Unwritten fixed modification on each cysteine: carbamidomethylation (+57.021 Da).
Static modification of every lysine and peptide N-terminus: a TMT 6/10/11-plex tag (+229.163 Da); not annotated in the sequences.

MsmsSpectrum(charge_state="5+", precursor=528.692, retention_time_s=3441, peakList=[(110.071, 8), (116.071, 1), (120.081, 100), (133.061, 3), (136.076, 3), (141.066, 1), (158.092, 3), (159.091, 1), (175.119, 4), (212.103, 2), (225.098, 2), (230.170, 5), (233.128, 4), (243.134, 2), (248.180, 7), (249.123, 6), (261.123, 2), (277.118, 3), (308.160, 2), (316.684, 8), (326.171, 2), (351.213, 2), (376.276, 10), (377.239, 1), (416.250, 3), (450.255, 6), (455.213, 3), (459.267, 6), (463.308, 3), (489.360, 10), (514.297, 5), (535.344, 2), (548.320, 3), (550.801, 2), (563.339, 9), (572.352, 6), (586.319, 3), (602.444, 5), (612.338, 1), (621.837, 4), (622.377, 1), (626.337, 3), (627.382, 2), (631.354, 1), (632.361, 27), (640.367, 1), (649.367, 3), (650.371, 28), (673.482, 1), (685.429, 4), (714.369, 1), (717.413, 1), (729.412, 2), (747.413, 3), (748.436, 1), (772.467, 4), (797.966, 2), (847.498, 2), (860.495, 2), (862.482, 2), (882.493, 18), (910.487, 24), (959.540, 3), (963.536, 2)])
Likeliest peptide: FENAFLSHVISQHQSLLGNIR (probable, 90%)
Mods: only the fixed ones | Formula: C116[13C]4H188N33[15N]O33 | Bond coverage: 6 of 20 | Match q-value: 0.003 | Source protein: ATP synthase F(1) complex subunit alpha, mitochondrial (Atp5f1a, Q03265) | Residues: 507-527 | Species: Mus musculus | Stretches of unproven order: E2-Q14, G18-I20
Assigned peaks: Imm-H at 110.07; Imm-F at 120.08; y1-NH3 at 158.09; y1 at 175.12; internal SH at 225.10; tag ion at 230.17; b1 at 377.24; y4 at 459.27; y5 at 572.35; y6 at 685.43; y7 at 772.47

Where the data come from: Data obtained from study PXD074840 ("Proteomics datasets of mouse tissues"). The sample material stems from Mus musculus. Experimental condition: strain: C57BL/6N; sex: male and female mixed in TMT set. The protease here was trypsin. The instrument in this experiment was Orbitrap Exploris 240; ions were fragmented by HCD.